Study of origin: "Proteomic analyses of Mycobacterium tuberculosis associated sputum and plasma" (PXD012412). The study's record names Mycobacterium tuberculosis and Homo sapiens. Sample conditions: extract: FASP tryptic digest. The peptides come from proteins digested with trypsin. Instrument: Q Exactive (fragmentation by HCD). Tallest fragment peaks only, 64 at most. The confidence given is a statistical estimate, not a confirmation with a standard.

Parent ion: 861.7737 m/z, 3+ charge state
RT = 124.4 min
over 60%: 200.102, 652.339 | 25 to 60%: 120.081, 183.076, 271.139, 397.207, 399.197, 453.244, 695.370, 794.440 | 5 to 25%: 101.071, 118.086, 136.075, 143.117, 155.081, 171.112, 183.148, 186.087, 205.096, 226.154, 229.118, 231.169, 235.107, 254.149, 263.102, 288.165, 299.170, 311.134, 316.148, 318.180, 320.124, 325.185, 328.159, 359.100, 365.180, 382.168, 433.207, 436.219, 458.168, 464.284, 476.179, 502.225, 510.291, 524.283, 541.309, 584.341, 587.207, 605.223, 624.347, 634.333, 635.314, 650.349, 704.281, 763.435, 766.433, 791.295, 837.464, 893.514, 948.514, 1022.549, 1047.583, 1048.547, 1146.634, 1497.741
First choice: AQAQPGVPLGELGQVVEC[Carbamidomethyl]SLDFGLV
Assignment confidence: 90%
Other possibilities: none close
Calculated mass: 2582.3050 Da | Precursor error: -2.2 ppm | Intensity explained: 64% | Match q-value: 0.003 | Taxon: Homo sapiens | Measured neutral mass: 2582.299 Da | Peptide ends: one end was not made by the enzyme | Order not fixed by the main ion series: A1-Q2, P5-V7, P8-E11, L12-G23
Interpreted peaks:
* 101.071 = Q immonium
* 118.086 = y1
* 120.081 = F immonium
* 143.117 = internal LG-CO
* 155.081 = internal PG
* 171.112 = internal LG
* 183.076 = b2-NH3
* 186.087 = internal GQ
* 200.102 = b2
* 205.096 = internal FG
* 229.118 = internal VE
* 231.169 = y2
* 235.107 = internal DF-CO
* 254.149 = internal PGV
* 263.102 = internal DF
* 271.139 = b3
* 299.170 = internal LGQ
* 316.148 = internal SLD
* 318.180 = internal FGL
* 320.124 = internal DFG
* 328.159 = internal QAQ
* 382.168 = b4-NH3
* 397.207 = internal PLGE
* 399.197 = b4
* 433.207 = internal LDFG
* 464.284 = internal PGVPL
* 476.179 = internal VEC[Carbamidomethyl]S
* 510.291 = internal PLGEL
* 624.347 = a7
* 634.333 = b7-H2O
* 635.314 = b7-NH3
* 652.339 = b7
* 1048.547 = b11